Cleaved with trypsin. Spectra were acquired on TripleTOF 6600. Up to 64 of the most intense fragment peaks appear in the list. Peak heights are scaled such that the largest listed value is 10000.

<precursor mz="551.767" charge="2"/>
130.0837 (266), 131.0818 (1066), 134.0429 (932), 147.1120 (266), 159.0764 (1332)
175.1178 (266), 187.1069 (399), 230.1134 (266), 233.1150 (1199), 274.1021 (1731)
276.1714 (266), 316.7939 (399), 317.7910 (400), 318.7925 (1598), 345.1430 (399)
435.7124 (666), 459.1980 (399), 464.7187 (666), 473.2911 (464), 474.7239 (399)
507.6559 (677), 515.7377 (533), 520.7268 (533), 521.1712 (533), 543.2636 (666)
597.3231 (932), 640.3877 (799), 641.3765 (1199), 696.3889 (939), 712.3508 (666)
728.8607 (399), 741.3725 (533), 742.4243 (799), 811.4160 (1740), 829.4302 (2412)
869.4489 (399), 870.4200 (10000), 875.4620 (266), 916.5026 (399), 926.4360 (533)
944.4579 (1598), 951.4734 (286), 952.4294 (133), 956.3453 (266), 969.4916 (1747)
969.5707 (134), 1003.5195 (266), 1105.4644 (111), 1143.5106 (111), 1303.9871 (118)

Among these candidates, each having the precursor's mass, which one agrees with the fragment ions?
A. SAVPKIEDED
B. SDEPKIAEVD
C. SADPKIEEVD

It's C: SADPKIEEVD. Count of matched b and y ions: 4 for A, 6 for B and 10 for C.

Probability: 0.99
Labelled peaks:
b8	870.4200
y7	829.4302
b9	969.4916
y7-H2O	811.4160
b3	274.1021
y8	944.4579
b2	159.0764
y2	233.1150
a2	131.0818
int. PKIEEV	696.3889
y1	134.0429
int. PKIEE	597.3231
b8++	435.7124
prec-NH3++	543.2636
b7	741.3725
y8-H2O	926.4360
b9-H2O	951.4734